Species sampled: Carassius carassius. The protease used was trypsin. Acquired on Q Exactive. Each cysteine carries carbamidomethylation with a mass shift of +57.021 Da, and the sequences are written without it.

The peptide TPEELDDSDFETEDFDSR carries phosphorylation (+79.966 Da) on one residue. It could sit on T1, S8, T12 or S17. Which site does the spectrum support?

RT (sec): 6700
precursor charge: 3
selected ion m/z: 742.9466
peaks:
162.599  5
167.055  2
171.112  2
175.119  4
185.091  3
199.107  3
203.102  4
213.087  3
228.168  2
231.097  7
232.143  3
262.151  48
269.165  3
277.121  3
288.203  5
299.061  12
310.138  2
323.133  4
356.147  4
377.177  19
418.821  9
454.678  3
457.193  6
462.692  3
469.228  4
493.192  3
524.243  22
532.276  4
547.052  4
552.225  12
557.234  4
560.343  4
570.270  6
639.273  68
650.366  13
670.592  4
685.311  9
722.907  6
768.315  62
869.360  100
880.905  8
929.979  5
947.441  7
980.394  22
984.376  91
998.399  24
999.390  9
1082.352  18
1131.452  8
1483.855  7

The modified residue is S8: TPEELDDS[+79.9663]DFETEDFDSR. Supporting ion data: y8 at 998.399 and b9 at 1082.352. Fit: S8, not T12. Evidence: b4 at 457.193, b5 at 570.270 and b6 at 685.311. Fits S8. Does not fit T1. Checked against y2 at 262.151, y5 at 639.273 and y6 at 768.315: S8 fits, no fit for S17.

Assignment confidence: very strong, 99%
Annotation:
y1 175.12
y2 262.15
y3 377.18
y4 524.24
y5 639.27
y6 768.32
y7 869.36
y8 998.40
b2 199.11
b4 457.19
b5 570.27
b6 685.31
b9 1082.35
y8-H2O 980.39
b3-H2O 310.14
b9-H3PO4 984.38
b10-H3PO4 1131.45
a2 171.11
int(ET-CO) 203.10
int(ET-H2O) 213.09
int(ET) 231.10
int(PEE) 356.15
int(PEEL) 469.23
int(DFET) 493.19